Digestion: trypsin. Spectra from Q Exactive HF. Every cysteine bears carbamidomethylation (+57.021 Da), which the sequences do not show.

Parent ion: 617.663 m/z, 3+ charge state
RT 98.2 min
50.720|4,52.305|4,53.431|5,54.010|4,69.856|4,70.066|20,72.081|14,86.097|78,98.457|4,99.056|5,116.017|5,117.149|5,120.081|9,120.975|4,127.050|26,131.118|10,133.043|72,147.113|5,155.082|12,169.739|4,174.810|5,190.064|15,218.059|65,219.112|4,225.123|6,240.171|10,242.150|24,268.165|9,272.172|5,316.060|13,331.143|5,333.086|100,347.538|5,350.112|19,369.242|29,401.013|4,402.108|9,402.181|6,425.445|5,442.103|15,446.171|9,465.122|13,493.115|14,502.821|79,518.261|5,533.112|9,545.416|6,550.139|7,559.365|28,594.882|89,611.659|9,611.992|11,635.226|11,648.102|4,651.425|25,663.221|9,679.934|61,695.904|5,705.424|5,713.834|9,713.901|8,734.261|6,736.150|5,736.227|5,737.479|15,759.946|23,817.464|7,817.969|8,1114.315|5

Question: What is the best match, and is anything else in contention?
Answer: {"CGDCGLALPGIPVLRPR": "very strong"}

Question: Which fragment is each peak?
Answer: y2 +PR 272.172, y6 737.479, y6++ 369.242, y9++ +PGI 502.821, y10++ +L 559.365, y11++ +A 594.882, y12++ +L 651.425, y13++ +G 679.934, y14++ +C 759.946, y15++ +D 817.464, b2 +CG 218.059, b3 +D 333.086, b4 +C 493.115, b5 +G 550.139, b6 +L 663.221, b7 +A 734.261, a1 133.043, a2 190.064, a4 465.122, a6 635.226, precursor-H2O+++ 611.659, precursor-NH3+++ 611.992, internal PG 155.082, internal GLA 242.150, internal LPG 268.165, internal CGL 331.143, internal CGLA 402.181, internal DCGL 446.171, immonium P 70.066, immonium V 72.081, immonium L/I 86.097, y15++ M+1 817.969

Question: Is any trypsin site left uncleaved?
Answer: Missed cleavages: none.

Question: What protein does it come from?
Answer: Large ribosomal subunit protein eL34 (CNAG_00821, J9VF52), residues 44 to 60.

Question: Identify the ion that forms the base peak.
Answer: The ion b3 accounts for m/z 333.086: the first 3 residues (CGD), charge 1+.

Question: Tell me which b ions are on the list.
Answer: b2, b3, b4, b5, b6 and b7.